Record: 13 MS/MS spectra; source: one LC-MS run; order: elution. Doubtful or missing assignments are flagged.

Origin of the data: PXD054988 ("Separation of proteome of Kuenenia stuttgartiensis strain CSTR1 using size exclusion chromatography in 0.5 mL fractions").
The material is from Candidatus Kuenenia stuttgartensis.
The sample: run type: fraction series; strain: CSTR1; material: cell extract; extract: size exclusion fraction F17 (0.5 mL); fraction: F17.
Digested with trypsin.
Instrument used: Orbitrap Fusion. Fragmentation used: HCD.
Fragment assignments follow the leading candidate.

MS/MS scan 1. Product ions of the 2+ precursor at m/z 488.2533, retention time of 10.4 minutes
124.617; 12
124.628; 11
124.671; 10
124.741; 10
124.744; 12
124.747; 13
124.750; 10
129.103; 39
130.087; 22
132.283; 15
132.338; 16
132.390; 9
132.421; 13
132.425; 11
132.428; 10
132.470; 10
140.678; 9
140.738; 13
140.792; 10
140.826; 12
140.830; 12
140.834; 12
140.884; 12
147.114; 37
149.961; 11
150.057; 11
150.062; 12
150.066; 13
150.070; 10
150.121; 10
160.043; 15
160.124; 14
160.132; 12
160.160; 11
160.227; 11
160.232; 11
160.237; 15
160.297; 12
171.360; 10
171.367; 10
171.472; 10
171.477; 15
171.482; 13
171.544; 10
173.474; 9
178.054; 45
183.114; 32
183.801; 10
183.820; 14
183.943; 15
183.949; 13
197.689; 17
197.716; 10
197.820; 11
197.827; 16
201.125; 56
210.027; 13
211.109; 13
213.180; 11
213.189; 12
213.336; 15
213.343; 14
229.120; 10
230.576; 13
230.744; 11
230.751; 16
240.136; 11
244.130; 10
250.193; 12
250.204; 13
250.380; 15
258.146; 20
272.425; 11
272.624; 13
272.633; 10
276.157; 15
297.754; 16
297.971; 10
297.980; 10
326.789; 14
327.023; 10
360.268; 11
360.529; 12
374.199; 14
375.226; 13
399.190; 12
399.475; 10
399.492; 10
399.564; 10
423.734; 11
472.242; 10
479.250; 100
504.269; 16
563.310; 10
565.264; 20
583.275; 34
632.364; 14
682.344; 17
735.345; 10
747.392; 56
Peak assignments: 147.114 y1+, 276.157 y2+, 375.226 y3+, 504.269 y4+, 632.364 y5+, 747.392 y6+, 374.199 y6++, 423.734 y7++, 229.120 b2+, 472.242 b4+, 129.103 y1-H2O+, 130.087 y1-NH3+, 258.146 y2-H2O+, 211.109 b2-H2O+, 583.275 b5-H2O+, 682.344 b6-H2O+, 201.125 a2+, 479.250 precursor-H2O++
ID: EVDKEVEK 0.99
Cleavages seen: 7 of 7; Species: Kuenenia stuttgartiensis; Order taken from the database: none

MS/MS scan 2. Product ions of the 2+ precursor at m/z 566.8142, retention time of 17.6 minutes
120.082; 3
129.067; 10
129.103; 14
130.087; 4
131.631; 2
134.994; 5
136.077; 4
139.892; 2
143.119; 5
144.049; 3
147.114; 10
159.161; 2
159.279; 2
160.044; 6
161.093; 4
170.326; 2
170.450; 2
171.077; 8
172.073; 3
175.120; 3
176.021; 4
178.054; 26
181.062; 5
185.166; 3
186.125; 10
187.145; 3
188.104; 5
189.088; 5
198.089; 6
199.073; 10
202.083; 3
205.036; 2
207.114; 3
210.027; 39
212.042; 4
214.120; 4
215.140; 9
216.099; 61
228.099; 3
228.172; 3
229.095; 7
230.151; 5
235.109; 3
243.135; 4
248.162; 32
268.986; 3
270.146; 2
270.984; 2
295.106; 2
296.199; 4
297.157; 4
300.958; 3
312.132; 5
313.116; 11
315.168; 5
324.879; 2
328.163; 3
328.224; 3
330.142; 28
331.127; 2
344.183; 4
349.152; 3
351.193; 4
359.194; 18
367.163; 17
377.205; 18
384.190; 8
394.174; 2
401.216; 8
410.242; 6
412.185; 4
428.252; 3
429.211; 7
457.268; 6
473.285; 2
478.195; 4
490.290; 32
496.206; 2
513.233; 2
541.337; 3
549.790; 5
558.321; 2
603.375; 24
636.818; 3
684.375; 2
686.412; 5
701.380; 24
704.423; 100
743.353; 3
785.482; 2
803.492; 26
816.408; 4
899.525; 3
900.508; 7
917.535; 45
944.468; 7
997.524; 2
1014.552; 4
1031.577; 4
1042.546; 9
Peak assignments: 147.114 y1+, 248.162 y2+, 377.205 y3+, 490.290 y4+, 603.375 y5+, 704.423 y6+, 803.492 y7+, 917.535 y8+, 1031.577 y9+, 216.099 b2+, 330.142 b3+, 429.211 b4+, 129.103 y1-H2O+, 130.087 y1-NH3+, 230.151 y2-H2O+, 359.194 y3-H2O+, 686.412 y6-H2O+, 785.482 y7-H2O+, 899.525 y8-H2O+, 900.508 y8-NH3+, 1014.552 y9-NH3+, 198.089 b2-H2O+, 199.073 b2-NH3+, 312.132 b3-H2O+, 313.116 b3-NH3+, 412.185 b4-NH3+, 513.233 b5-NH3+, 188.104 a2+, 401.216 a4+, 186.125 internal NV-CO, 187.145 internal TI-CO, 214.120 internal NV, 215.140 internal TI, 229.095 internal NN, 243.135 internal IE, 297.157 internal NVT-H2O, 315.168 internal NVT, 328.163 internal NNV, 328.224 internal TII, 344.183 internal IET, 428.252 internal NVTI, 457.268 internal TIIE
ID: TNNVTIIETK 0.99
Cleavages seen: 9 of 9; Order taken from the database: none

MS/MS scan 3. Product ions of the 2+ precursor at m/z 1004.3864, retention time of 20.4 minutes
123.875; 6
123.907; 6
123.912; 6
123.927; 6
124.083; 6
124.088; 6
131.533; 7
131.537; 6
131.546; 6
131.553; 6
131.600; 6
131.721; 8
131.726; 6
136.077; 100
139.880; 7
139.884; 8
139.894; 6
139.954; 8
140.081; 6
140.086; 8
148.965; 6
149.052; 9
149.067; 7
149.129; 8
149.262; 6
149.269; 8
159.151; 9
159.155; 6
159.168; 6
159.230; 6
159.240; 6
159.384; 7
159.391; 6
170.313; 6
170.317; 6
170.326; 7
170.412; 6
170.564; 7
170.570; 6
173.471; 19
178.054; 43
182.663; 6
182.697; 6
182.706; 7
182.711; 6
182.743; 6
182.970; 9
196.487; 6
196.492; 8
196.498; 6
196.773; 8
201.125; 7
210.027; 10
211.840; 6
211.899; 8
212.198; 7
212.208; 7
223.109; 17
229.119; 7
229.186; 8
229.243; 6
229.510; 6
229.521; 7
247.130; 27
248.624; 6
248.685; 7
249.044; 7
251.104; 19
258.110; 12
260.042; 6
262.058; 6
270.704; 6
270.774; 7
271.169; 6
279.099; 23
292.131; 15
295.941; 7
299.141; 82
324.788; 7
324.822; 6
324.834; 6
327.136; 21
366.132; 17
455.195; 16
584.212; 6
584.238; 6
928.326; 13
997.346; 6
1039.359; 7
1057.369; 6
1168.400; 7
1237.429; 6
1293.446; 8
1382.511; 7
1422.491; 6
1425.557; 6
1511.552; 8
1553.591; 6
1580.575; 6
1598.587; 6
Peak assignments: 247.130 y2+, 1553.591 y13+, 327.136 b2+, 455.195 b3+, 584.238 b4+, 1382.511 b11+, 1511.552 b12+, 1598.587 b13+, 229.119 y2-H2O+, 1580.575 b13-H2O+, 299.141 a2+, 366.132 internal SYD, 136.077 Imm-Y
ID: YYQEGNTHC(+57.02)DNESYDL 0.85 or something unlisted 0.15
Cleavages seen: 7 of 15; Order taken from the database: G5-N11, D15-L16

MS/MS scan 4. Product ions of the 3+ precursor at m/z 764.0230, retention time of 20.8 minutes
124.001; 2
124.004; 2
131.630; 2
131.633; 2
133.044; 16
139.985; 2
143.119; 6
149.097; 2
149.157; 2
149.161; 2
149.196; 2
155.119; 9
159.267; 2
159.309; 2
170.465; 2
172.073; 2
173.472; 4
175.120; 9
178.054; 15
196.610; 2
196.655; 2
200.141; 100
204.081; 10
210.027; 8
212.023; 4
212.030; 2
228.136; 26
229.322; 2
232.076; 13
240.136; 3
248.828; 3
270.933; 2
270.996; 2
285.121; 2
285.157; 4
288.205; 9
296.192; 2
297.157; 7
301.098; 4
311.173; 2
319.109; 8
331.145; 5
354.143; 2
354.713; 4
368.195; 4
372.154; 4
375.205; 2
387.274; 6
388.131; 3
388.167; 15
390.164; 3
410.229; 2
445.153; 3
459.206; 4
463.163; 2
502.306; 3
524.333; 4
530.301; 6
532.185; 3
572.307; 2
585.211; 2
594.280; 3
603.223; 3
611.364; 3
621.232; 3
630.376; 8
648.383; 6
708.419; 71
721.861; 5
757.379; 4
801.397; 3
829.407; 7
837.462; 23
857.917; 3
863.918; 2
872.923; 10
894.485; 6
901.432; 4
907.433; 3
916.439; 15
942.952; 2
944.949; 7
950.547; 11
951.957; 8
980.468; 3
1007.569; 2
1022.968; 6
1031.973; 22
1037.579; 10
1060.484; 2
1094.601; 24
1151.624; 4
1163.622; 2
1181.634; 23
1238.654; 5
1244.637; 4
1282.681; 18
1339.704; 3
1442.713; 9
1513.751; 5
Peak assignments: no assignments
ID: not identified

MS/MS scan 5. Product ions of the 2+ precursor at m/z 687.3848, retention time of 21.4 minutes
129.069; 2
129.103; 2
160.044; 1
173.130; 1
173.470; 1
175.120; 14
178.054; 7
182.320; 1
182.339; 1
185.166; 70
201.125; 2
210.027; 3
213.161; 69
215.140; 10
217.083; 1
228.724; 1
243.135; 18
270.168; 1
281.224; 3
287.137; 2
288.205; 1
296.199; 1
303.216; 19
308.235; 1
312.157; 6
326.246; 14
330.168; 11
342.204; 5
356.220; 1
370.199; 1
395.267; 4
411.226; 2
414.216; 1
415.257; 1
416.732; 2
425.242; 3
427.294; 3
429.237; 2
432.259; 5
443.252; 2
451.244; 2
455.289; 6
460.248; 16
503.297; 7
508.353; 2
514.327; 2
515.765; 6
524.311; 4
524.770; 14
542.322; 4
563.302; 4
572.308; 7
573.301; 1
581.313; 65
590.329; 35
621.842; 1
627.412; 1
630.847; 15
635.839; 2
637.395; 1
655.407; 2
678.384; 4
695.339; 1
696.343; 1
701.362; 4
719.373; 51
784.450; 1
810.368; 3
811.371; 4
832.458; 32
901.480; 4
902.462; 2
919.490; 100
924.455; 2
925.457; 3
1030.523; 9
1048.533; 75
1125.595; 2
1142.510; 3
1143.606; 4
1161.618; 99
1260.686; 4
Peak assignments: 175.120 y1+, 303.216 y2+, 432.259 y3+, 503.297 y4+, 590.329 y5+, 719.373 y6+, 832.458 y7+, 416.732 y7++, 919.490 y8+, 460.248 y8++, 1048.533 y9+, 524.770 y9++, 1161.618 y10+, 581.313 y10++, 1260.686 y11+, 630.847 y11++, 213.161 b2+, 326.246 b3+, 455.289 b4+, 542.322 b5+, 655.407 b6+, 784.450 b7+, 573.301 y5-NH3+, 701.362 y6-H2O+, 901.480 y8-H2O+, 902.462 y8-NH3+, 451.244 y8-H2O++, 1030.523 y9-H2O+, 515.765 y9-H2O++, 1143.606 y10-H2O+, 621.842 y11-H2O++, 308.235 b3-H2O+, 524.311 b5-H2O+, 637.395 b6-H2O+, 185.166 a2+, 427.294 a4+, 514.327 a5+, 627.412 a6+, 678.384 precursor-H2O++, 173.130 internal SL-CO, 201.125 internal SL, 215.140 internal LE-CO, 217.083 internal ES, 243.135 internal LE, 312.157 internal LES-H2O, 330.168 internal LES, 342.204 internal VLE, 429.237 internal VLES, 443.252 internal LESL
ID: LVLESLESAEKR 0.99
Cleavages seen: 11 of 11; Species: Kuenenia stuttgartiensis; Order taken from the database: none

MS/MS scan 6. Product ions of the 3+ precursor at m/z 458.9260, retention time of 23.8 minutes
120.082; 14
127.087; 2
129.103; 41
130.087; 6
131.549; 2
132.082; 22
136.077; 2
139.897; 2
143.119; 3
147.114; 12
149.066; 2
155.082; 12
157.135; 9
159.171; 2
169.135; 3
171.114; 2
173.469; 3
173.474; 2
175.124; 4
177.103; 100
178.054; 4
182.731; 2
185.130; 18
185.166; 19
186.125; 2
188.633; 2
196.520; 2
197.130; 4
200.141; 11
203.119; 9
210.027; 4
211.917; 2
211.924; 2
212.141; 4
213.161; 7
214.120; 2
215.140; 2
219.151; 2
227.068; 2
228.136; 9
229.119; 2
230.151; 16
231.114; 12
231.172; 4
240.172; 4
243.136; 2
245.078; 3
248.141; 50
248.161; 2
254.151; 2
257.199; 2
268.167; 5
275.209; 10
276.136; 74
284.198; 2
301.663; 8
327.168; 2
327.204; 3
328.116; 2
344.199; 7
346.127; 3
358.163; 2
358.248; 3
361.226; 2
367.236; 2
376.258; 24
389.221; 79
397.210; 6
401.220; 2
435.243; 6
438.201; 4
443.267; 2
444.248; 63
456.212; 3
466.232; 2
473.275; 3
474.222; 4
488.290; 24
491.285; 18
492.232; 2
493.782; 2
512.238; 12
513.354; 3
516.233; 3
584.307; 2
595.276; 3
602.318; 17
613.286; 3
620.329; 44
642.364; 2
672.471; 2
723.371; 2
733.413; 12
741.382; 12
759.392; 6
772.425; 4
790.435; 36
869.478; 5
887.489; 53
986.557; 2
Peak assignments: 147.114 y1+, 275.209 y2+, 376.258 y3+, 188.633 y3++, 491.285 y4+, 620.329 y5+, 733.413 y6+, 790.435 y7+, 887.489 y8+, 444.248 y8++, 986.557 y9+, 493.782 y9++, 276.136 b2+, 389.221 b3+, 488.290 b4+, 642.364 b6+, 129.103 y1-H2O+, 130.087 y1-NH3+, 257.199 y2-H2O+, 358.248 y3-H2O+, 473.275 y4-H2O+, 602.318 y5-H2O+, 301.663 y5-H2O++, 772.425 y7-H2O+, 869.478 y8-H2O+, 435.243 y8-H2O++, 177.103 a1+, 248.141 a2+, 361.226 a3+, 127.087 internal PG-CO, 143.119 internal GI-CO, 155.082 internal PG, 157.135 internal AL-CO, 169.135 internal VP-CO, 171.114 internal GI, 185.130 internal AL, 185.166 internal LV-CO, 197.130 internal VP, 212.141 internal TK-H2O, 213.161 internal LV, 215.140 internal IE-CO, 227.068 internal ED-H2O, 230.151 internal TK, 243.136 internal IE, 245.078 internal ED, 254.151 internal VPG, 268.167 internal PGI, 284.198 internal ALV, 328.116 internal EDT-H2O, 346.127 internal EDT, 358.163 internal IED, 367.236 internal LVPG, 397.210 internal PGIE, 474.222 internal EDTK, 512.238 internal PGIED, 613.286 internal PGIEDT, 120.082 Imm-F
ID: (+57.02)-FALVPGIEDTKK 0.75 or something unlisted 0.25

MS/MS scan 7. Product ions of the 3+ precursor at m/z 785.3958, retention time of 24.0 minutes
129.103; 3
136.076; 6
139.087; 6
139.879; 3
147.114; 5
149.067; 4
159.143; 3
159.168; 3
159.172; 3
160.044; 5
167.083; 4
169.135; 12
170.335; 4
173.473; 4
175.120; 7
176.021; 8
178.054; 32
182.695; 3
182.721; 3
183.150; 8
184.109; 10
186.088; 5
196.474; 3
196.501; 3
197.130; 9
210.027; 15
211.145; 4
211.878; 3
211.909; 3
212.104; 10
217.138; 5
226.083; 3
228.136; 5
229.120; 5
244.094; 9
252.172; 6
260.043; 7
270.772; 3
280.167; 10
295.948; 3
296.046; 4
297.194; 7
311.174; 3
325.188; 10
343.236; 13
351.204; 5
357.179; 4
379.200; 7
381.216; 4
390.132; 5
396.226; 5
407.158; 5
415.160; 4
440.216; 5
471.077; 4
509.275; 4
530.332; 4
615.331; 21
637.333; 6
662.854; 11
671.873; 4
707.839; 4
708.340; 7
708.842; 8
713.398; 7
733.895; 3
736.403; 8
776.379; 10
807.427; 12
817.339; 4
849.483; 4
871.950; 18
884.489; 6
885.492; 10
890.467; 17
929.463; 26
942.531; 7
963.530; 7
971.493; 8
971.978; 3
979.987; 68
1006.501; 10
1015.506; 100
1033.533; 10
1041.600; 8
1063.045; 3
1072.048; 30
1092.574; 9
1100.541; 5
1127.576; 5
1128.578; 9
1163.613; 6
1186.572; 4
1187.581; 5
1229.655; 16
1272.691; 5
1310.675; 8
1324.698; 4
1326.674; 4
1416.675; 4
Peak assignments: 175.120 y1+, 713.398 y6+, 971.493 y9+, 1100.541 y10+, 1310.675 y12+, 733.895 y13++, 807.427 y14++, 871.950 y15++, 929.463 y16++, 979.987 y17++, 1015.506 y18++, 1072.048 y19++, 212.104 b2+, 325.188 b3+, 396.226 b4+, 1006.501 y18-H2O++, 1063.045 y19-H2O++, 184.109 a2+, 297.194 a3+, 183.150 internal PI-CO, 211.145 internal PI, 229.120 internal VE, 311.174 internal PNV
ID: (+57.02)-GPIATDEFRPIEGNSPNVVER 0.55 or something unlisted 0.45

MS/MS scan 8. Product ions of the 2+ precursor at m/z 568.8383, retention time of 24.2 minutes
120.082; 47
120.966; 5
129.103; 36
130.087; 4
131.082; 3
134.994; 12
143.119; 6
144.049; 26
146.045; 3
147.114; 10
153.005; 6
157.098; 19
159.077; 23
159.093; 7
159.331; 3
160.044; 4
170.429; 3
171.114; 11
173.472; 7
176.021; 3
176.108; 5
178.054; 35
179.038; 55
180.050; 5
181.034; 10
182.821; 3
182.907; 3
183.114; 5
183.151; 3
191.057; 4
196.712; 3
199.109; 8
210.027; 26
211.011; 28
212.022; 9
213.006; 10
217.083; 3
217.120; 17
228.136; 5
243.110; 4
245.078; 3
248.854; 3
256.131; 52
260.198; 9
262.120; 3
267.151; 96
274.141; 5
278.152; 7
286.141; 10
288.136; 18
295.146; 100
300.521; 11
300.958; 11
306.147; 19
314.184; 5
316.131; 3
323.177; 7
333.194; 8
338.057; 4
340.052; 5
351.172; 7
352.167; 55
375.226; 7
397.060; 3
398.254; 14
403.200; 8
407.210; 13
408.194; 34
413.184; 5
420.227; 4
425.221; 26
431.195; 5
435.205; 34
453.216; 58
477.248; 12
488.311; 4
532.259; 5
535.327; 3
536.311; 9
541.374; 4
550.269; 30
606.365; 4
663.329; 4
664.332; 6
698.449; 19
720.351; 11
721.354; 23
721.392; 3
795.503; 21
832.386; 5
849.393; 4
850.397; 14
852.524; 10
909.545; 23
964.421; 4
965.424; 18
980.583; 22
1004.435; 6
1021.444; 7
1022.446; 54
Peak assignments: 147.114 y1+, 260.198 y2+, 375.226 y3+, 488.311 y4+, 698.449 y6+, 795.503 y7+, 398.254 y7++, 852.524 y8+, 909.545 y9+, 980.583 y10+, 157.098 b2+, 228.136 b3+, 130.087 y1-NH3+, 129.103 a2+
ID: GVAGGPPLIDIK 0.90
Cleavages seen: 9 of 11; Species: Kuenenia stuttgartiensis; Order taken from the database: G1-V2, P7-L8

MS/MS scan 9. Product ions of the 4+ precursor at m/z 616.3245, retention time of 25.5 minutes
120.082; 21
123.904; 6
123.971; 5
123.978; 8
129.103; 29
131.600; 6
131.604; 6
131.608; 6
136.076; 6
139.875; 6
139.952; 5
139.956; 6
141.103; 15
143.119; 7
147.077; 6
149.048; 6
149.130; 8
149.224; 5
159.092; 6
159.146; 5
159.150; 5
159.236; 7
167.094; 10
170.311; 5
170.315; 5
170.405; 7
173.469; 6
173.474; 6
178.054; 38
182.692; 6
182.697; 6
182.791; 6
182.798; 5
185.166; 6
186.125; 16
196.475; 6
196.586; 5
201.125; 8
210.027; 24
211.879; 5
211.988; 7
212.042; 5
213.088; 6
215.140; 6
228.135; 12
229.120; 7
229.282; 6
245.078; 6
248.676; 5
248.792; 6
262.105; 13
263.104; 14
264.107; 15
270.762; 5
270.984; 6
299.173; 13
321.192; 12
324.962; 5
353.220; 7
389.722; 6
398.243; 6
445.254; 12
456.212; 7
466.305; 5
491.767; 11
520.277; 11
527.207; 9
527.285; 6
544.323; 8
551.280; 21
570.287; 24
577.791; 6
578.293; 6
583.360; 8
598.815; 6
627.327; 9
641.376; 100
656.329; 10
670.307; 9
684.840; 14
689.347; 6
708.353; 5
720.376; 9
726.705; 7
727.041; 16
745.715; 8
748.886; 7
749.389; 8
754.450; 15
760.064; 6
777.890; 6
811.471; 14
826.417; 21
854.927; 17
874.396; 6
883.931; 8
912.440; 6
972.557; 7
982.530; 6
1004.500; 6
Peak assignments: 445.254 y4+, 544.323 y5+, 641.376 y6+, 321.192 y6++, 389.722 y7++, 982.530 y9+, 491.767 y9++, 598.815 y11++, 656.329 y12++, 720.376 y13++, 777.890 y14++, 826.417 y15++, 551.280 y15+++, 883.931 y16++, 726.705 y20+++, 186.125 b1+, 583.360 b5+, 811.471 b7+, 299.173 internal LNA, 398.243 internal VLNA, 456.212 internal DPDK, 670.307 internal PDKDVD, 120.082 Imm-F, 727.041 y20+++ 13C
ID: (+57.02)-KVLNAIDPDKDVDGFHPVNVGR 0.25 or K(+57.02)VLNAIDPDKDVDGFHPVNVGR 0.15 or KVLNAIDPDKDVDGFH(+57.02)PVNVGR 0.15 or KVLNAIDPDKDVD(+57.02)GFHPVNVGR 0.10 or something unlisted 0.35

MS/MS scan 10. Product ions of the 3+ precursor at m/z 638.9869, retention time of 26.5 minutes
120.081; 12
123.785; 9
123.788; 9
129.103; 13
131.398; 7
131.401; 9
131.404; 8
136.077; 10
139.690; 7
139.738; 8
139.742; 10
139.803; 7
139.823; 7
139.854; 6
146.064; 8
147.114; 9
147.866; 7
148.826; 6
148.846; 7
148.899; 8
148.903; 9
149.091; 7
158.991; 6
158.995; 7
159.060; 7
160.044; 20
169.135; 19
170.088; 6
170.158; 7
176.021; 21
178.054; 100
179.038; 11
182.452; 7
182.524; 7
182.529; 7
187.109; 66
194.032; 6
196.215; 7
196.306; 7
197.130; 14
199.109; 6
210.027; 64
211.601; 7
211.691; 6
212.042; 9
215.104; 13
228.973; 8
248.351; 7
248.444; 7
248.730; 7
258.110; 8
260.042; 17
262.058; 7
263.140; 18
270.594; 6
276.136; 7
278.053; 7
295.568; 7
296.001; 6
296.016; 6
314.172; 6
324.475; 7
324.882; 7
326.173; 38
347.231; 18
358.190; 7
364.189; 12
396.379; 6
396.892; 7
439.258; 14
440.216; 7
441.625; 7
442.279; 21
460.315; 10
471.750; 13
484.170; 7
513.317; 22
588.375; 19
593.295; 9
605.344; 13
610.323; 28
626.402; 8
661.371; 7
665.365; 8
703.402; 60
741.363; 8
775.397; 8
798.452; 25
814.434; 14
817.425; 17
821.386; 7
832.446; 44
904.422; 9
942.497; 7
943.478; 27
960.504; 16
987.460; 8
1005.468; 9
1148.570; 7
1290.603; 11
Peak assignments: 147.114 y1+, 347.231 y3+, 460.315 y4+, 588.375 y6+, 703.402 y7+, 832.446 y8+, 960.504 y9+, 1148.570 y11+, 215.104 b2+, 129.103 y1-H2O+, 814.434 y8-H2O+, 942.497 y9-H2O+, 943.478 y9-NH3+, 471.750 y9-H2O++, 187.109 a2+, 326.173 internal PVE, 439.258 internal PVEI, 610.323 internal PVEING
ID: DVPVEINGMQEN(+0.98)GALTVK 0.99
Cleavages seen: 9 of 17; Order taken from the database: D1-V2, P3-N7, G8-M9, G13-A14, T16-V17

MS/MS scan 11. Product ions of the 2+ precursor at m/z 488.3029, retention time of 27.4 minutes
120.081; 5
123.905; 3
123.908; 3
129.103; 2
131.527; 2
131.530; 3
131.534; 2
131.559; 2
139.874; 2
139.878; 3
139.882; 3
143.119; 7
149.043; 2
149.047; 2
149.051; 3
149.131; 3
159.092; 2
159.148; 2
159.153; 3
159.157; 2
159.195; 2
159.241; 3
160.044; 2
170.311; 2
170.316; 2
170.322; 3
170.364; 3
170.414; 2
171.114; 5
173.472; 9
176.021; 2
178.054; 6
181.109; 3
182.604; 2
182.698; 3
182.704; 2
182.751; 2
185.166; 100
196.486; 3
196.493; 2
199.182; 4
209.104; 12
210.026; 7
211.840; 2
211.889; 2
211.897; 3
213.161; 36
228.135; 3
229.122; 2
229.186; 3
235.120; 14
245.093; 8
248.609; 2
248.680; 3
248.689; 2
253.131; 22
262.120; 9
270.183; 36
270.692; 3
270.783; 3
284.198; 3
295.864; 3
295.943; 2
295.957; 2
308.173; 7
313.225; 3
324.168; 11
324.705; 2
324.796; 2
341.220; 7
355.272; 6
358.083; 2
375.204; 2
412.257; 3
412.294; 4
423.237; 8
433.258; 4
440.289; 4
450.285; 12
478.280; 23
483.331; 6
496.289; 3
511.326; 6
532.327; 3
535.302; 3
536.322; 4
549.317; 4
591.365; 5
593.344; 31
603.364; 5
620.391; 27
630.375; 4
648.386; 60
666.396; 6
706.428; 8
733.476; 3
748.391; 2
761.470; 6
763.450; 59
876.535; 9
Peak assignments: 253.131 y2+, 324.168 y3+, 423.237 y4+, 536.322 y5+, 593.344 y6+, 706.428 y7+, 763.450 y8+, 876.535 y9+, 213.161 b2+, 270.183 b3+, 440.289 b5+, 235.120 y2-H2O+, 185.166 a2+, 412.294 a5+, 143.119 internal LG-CO, 171.114 internal LG, 181.109 internal AH-CO, 209.104 internal AH, 228.135 internal GLG, 284.198 internal LGL, 308.173 internal VAH, 341.220 internal LGLG
ID: VLGLGLVAHP 0.99
Cleavages seen: 8 of 9; Order taken from the database: H9-P10

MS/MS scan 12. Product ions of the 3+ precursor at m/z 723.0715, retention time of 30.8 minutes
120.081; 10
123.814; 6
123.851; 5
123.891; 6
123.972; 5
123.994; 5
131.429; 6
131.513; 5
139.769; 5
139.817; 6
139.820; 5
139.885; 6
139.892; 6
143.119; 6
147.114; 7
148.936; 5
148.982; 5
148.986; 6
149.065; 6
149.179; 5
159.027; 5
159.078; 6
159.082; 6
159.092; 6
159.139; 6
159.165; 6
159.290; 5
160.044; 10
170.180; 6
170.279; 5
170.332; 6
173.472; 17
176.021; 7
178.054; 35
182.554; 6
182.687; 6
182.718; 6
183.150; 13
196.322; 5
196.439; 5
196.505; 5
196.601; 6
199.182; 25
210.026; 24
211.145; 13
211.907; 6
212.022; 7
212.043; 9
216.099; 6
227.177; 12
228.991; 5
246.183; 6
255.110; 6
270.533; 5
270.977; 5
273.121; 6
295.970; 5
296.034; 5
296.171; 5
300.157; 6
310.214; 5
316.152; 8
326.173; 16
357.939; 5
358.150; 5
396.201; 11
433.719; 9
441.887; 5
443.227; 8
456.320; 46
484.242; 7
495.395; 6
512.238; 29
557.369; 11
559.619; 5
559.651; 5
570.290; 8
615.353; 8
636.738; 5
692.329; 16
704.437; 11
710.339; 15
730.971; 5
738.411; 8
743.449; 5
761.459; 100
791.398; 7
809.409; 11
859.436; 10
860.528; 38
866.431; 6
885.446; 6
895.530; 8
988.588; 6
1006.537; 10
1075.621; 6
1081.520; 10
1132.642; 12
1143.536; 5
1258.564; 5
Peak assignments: 147.114 y1+, 246.183 y2+, 456.320 y4+, 557.369 y5+, 704.437 y6+, 761.459 y7+, 860.528 y8+, 988.588 y9+, 1075.621 y10+, 1132.642 y11+, 227.177 b2+, 738.411 b7+, 743.449 y7-H2O+, 199.182 a2+, 255.110 internal GSQ-H2O, 273.121 internal GSQ, 310.214 internal PLV, 326.173 internal PID, 512.238 internal PIDGE, 570.290 internal PTVGSQ, 120.081 Imm-F
ID: LLPIDGEPTVGSQVGFTPLVK 0.99
Cleavages seen: 12 of 20; Species: Kuenenia stuttgartiensis; Order taken from the database: P3-E7, P8-V10, P18-L19

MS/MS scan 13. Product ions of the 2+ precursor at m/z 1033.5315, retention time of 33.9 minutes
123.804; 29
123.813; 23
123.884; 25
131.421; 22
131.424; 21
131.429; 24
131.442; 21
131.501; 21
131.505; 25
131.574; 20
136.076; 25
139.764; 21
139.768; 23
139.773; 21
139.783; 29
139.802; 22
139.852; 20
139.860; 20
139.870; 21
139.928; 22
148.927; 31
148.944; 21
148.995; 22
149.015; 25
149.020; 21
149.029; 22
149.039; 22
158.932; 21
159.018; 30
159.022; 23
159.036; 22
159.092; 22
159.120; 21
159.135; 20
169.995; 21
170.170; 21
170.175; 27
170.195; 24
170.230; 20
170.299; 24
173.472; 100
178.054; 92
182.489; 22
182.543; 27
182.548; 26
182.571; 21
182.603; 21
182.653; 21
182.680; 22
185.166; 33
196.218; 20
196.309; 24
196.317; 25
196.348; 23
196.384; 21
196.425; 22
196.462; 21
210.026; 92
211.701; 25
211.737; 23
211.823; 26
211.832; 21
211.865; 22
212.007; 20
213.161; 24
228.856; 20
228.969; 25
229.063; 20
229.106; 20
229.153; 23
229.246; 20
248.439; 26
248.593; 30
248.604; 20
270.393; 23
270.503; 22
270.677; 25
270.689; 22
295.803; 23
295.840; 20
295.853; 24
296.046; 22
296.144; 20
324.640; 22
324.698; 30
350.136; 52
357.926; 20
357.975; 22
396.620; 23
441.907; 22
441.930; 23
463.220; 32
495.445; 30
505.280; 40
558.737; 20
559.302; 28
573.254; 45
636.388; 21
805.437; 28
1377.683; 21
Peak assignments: 573.254 y5+, 1377.683 y13+, 350.136 b3+, 463.220 b4+, 136.076 Imm-Y
ID: YADLLLGNNVLAHVPDLND 0.40 or something unlisted 0.60